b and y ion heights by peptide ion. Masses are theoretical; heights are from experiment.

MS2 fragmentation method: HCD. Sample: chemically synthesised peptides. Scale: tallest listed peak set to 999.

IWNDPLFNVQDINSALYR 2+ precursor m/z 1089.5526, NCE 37
- (836.462 999) = y7
- (1292.659 770) = y11
- (1079.548 761) = y9
- (300.171 549) = b2
- (1649.865 524) = y14
- (1439.728 485) = y12
- (951.489 419) = y8
- (175.119 417) = y1
- (1178.616 402) = y10
- (723.378 347) = y6
- (338.182 198) = y2
- (451.266 171) = y3
- (609.336 149) = y5
- (529.241 149) = b4
- (522.303 145) = y4
- (1552.812 117) = y13
- (414.214 88) = b3
- (626.293 64) = b5
- (1764.891 51) = y15
- (1878.934 47) = y16
- (739.377 43) = b6
- (886.446 28) = b7

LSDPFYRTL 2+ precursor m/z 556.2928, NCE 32
- (796.435 999) = y6
- (398.721 340) = y6 2+
- (699.382 257) = y5
- (552.314 220) = y4
- (998.494 158) = y8
- (911.462 145) = y7
- (201.123 82) = b2
- (389.251 60) = y3
- (316.150 40) = b3
- (456.235 29) = y7 2+
- (980.484 17) = b8
- (350.195 14) = y5 2+
- (233.150 10) = y2
- (132.102 9) = y1
- (413.203 6) = b4
- (560.271 3) = b5
- (879.436 3) = b7
- (723.335 2) = b6

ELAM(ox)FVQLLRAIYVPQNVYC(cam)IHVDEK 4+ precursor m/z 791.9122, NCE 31
- (751.359 999) = y12 2+
- (1063.488 533) = y8
- (900.424 253) = y7
- (276.155 237) = y2
- (1501.710 223) = y12
- (1276.599 222) = y10
- (627.310 193) = y5
- (644.858 179) = b11 2+
- (243.134 177) = b2
- (532.247 174) = y8 2+
- (740.394 162) = y6
- (1162.556 145) = y9
- (391.182 130) = y3
- (701.400 120) = b12 2+
- (782.931 110) = b13 2+
- (925.489 107) = b23 3+
- (147.113 105) = y1
- (490.251 104) = y4
- (314.171 90) = b3
- (902.148 89) = y22 3+
- (800.893 80) = y13 2+
- (638.803 61) = y10 2+
- (820.102 61) = y20 3+
- (739.721 54) = y18 3+
- (501.242 49) = y12 3+
- (581.782 47) = y9 2+
- (608.275 43) = b5
- (461.206 39) = b4
- (388.190 28) = y9 3+

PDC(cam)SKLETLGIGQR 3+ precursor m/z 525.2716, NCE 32
- (530.305 999) = y5
- (360.199 314) = y3
- (643.389 280) = y6
- (744.436 264) = y7
- (738.877 187) = y13 2+
- (873.479 180) = y8
- (473.283 150) = y4
- (681.364 142) = y12 2+
- (213.087 134) = b2
- (986.563 128) = y9
- (588.245 88) = b5
- (175.119 72) = y1
- (373.118 65) = b3
- (466.213 59) = b8 2+
- (931.419 58) = b8
- (830.371 56) = b7
- (460.150 49) = b4
- (701.329 47) = b6
- (601.349 42) = y11 2+
- (557.833 39) = y10 2+
- (522.755 36) = b9 2+
- (415.689 35) = b7 2+
- (1101.525 25) = b10
- (351.168 23) = b6 2+
- (303.178 21) = y2
- (322.198 11) = y6 2+
- (1201.690 10) = y11
- (551.266 10) = b10 2+
- (1114.658 10) = y10
- (237.145 7) = y4 2+

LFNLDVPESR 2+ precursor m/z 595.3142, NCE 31
- (702.342 999) = y6
- (929.469 998) = y8
- (488.246 928) = y4
- (587.315 867) = y5
- (375.203 433) = b3
- (261.160 433) = b2
- (815.426 407) = y7
- (262.151 239) = y2
- (1076.537 99) = y9
- (175.119 53) = y1
- (603.314 41) = b5
- (391.194 23) = y3
- (408.217 7) = y7 2+
- (538.772 7) = y9 2+
- (294.161 5) = y5 2+

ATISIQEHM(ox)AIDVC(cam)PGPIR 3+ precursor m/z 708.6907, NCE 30
- (539.330 999) = y5
- (913.456 616) = y8
- (699.361 568) = y6
- (919.948 466) = y16 2+
- (798.429 306) = y7
- (173.092 294) = b2
- (976.490 277) = y17 2+
- (175.119 273) = y1
- (691.339 269) = y12 2+
- (1026.540 196) = y9
- (876.432 174) = y15 2+
- (1097.577 147) = y10
- (373.208 68) = b4
- (442.277 64) = y4
- (270.169 59) = y5 2+
- (549.766 42) = b10 2+

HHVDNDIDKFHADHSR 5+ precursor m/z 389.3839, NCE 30
- (275.125 999) = b2
- (399.210 579) = y3
- (585.274 562) = y5
- (361.670 515) = y6 2+
- (556.765 296) = y9 2+
- (245.114 290) = b4 2+
- (262.151 279) = y2
- (514.237 269) = y4
- (722.333 259) = y6
- (435.204 251) = y7 2+
- (359.649 244) = b6 2+
- (718.290 199) = b6
- (499.252 194) = y8 2+
- (200.109 151) = y3 2+
- (489.220 151) = b4
- (175.119 125) = y1
- (869.401 112) = y7
- (374.194 108) = b3
- (302.135 106) = b5 2+
- (293.141 100) = y5 2+
- (603.263 85) = b5
- (138.066 74) = b2 2+
- (371.513 61) = y9 3+
- (613.307 54) = y10 2+
- (447.550 50) = y11 3+
- (241.449 40) = y6 3+
- (409.207 38) = y10 3+
- (257.622 31) = y4 2+
- (670.821 26) = y11 2+
- (290.472 17) = y7 3+
- (240.102 15) = b6 3+
- (187.600 15) = b3 2+
- (333.170 14) = y8 3+

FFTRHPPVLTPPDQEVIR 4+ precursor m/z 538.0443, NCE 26
- (598.832 999) = b10 2+
- (516.314 447) = y4
- (387.271 361) = y3
- (644.373 300) = y5
- (548.309 277) = b9 2+
- (753.399 267) = b13 2+
- (477.256 240) = y8 2+
- (856.452 202) = y7
- (647.359 185) = b11 2+
- (689.352 178) = b5
- (288.203 178) = y2
- (759.400 175) = y6
- (175.119 127) = y1
- (491.767 115) = b8 2+
- (817.428 96) = b14 2+
- (881.949 51) = b15 2+
- (1196.657 51) = b10
- (585.328 51) = y15 3+
- (322.690 36) = y5 2+
- (545.288 26) = b14 3+
- (588.302 24) = b15 3+
- (428.730 23) = y7 2+
- (393.706 22) = b6 2+
- (442.232 16) = b7 2+
- (1095.610 13) = b9
- (786.405 12) = b6
- (552.293 11) = b4
- (502.602 10) = b13 3+
- (431.908 8) = b11 3+
- (464.259 8) = b12 3+
- (399.557 8) = b10 3+
- (295.144 8) = b2